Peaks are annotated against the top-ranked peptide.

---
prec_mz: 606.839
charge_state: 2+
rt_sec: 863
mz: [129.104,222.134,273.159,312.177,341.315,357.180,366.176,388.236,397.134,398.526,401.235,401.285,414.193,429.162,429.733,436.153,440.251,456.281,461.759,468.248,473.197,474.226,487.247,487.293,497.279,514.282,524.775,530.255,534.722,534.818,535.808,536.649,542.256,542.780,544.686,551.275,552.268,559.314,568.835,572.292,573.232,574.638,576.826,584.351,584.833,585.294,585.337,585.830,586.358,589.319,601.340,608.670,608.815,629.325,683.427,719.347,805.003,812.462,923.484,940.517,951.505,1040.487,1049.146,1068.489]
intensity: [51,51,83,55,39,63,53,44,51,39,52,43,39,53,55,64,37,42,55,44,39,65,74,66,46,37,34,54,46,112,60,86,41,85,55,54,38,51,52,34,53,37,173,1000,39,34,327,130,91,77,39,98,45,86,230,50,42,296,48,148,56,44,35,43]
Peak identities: 273.159 b2; 388.236 y3; 461.759 y8-H2O^2; 487.293 y4; 530.255 b4; 534.818 y9^2; 584.351 y5; 629.325 b5; 683.427 y6; 812.462 y7; 923.484 y8-NH3; 940.517 y8
Proposed peptide: (+43.01)-TKQEVPVNVR - possible, 60%; or TK(+43.01)QEVPVNVR - unlikely, 25%
From protein: Cytosolic non-specific dipeptidase (JEQ12_011836, A0A835ZNK0) | Position in protein: 150-159

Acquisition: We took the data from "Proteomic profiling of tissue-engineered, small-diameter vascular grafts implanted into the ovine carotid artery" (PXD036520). Taxon: Ovis aries. The digestion used trypsin. What were the spectra measured on? timsTOF Pro.